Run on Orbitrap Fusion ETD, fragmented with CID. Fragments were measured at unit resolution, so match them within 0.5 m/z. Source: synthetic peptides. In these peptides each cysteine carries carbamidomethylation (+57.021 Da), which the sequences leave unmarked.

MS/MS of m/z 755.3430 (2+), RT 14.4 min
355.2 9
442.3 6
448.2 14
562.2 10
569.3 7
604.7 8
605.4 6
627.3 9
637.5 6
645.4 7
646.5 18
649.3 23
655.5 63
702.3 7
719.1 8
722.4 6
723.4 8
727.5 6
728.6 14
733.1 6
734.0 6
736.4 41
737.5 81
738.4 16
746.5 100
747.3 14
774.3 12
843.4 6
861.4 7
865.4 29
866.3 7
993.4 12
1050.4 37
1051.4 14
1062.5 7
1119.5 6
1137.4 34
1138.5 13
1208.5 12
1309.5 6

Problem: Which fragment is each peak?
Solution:
m/z 355.2: b4-H2O
m/z 442.3: b5-H2O
m/z 448.2: y4
m/z 562.2: y5
m/z 569.3: y11²⁺
m/z 604.7: y12²⁺
m/z 627.3: b7-H2O
m/z 645.4: b7
m/z 646.5: y13-H2O²⁺
m/z 649.3: y6
m/z 655.5: y13²⁺
m/z 736.4: y7
m/z 746.5: precursor-H2O²⁺
m/z 774.3: b8
m/z 843.4: b9-H2O
m/z 861.4: b9
m/z 865.4: y8
m/z 866.3: y8 isotope
m/z 993.4: y9
m/z 1050.4: y10
m/z 1051.4: y10 isotope
m/z 1062.5: b11
m/z 1137.4: y11
m/z 1138.5: y11 isotope
m/z 1208.5: y12
m/z 1309.5: y13

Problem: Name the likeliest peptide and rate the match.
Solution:
#1 SLTASGQESSNGTDR - very strong, 99%

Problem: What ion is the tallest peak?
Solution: m/z 746.5: precursor-H2O²⁺, the whole peptide after loss of water.

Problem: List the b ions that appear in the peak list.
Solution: b7, b8, b9 and b11.

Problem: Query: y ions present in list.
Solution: y4, y5, y6, y7, y8, y9, y10, y11, y12 and y13.

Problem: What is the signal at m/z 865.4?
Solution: m/z 865.4 corresponds to y8, i.e. the last 8 residues (ESSNGTDR), charge 1+.